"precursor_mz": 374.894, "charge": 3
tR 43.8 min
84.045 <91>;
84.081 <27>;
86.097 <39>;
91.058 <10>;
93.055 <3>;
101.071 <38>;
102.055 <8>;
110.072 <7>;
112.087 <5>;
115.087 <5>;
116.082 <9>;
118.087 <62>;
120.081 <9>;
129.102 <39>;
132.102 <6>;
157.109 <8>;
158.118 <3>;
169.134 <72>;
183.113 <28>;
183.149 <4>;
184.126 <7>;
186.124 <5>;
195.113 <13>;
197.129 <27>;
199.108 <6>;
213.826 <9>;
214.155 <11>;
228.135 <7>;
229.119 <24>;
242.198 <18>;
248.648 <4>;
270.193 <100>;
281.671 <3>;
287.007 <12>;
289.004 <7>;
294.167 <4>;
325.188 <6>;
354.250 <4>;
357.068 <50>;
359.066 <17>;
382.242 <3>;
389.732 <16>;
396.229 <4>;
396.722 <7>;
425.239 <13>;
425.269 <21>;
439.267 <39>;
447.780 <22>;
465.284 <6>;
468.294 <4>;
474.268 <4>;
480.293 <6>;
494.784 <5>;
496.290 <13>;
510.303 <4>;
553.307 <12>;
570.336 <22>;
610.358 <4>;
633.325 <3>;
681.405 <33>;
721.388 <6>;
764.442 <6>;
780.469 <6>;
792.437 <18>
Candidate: RLPEGKPVQV
P(correct): 99%
Modifications: none
Share of listed intensity explained: 53%
Source protein: Rab11 family-interacting protein 5 (RAB11FIP5, Q9BXF6)
Species: Homo sapiens
Observed mass: 1121.660 Da
Order not fixed by the main ion series: R1-L2
Assigned peaks:
b2: 270.19
imm E-H2O: 84.05
y1: 118.09
imm L/I: 86.10
b8^2+: 439.27
imm Q: 101.07
b6: 681.41
imm K-NH3: 84.08
y2-NH3: 229.12
a2: 242.20
b7^2+: 389.73
y4-NH3: 425.24
b4: 496.29
b5: 553.31
imm E: 102.06
b3^2+: 184.13
y2-H2O: 228.14
internal PVQ: 325.19
b9-NH3^2+: 494.78
imm R-NH3: 112.09
y6-NH3: 610.36
b4^2+: 248.65
a4: 468.29
internal GKPV: 382.24

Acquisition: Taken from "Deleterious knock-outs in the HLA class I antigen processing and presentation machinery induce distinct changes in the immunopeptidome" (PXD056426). The sample analysed here came from Homo sapiens. The sample: strain: HAP1; material: cultured cells; extract: HLA class I immunopeptides (W6/32 immunoprecipitation). No digest: the peptides were measured without adding a protease. Precursors were fragmented using HCD; instrument: Q Exactive HF.